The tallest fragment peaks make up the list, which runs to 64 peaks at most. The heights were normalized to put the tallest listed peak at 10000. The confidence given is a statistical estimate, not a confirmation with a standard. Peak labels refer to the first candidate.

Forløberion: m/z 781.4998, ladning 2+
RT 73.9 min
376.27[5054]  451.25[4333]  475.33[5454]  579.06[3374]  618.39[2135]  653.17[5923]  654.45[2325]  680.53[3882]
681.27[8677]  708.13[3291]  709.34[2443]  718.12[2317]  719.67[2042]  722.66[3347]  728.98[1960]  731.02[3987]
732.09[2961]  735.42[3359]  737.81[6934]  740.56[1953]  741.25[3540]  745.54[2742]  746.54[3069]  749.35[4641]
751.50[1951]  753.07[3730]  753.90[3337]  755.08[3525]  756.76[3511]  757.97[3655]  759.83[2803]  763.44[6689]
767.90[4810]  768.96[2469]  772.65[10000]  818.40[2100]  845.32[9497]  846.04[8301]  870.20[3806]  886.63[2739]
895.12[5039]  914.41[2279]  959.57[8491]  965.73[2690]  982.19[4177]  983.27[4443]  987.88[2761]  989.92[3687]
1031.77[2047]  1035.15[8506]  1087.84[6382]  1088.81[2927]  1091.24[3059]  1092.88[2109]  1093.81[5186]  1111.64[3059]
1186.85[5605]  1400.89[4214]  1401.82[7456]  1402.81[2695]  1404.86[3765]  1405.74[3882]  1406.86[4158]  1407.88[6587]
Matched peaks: 451.25 is y1; 1087.84 is y8; 1186.85 is y9; 376.27 is b1; 475.33 is b2; 1111.64 is b9; 965.73 is b8-H2O; 772.65 is precursor-H2O(2+); 1088.81 is y8 M+1
Top candidate: (tmtpro)-AVGPAAVIQK(tmtpro), probability 0.85
PTMs: a TMTpro tag on the N-terminus and a TMTpro tag on K10; Monoisotopic mass: 1560.9849 Da; Error: +0.1 ppm; Bonds covered: 3 of 9; Neutral mass: 1560.985 Da; Stretches of unproven order: G3-Q9

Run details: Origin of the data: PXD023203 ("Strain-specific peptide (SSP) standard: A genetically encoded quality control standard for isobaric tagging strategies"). Source organism: Mus musculus. The enzyme used for digestion was trypsin. Recorded with CID fragmentation (instrument: Orbitrap Eclipse). MS2 resolution: low (0.5 m/z tolerance).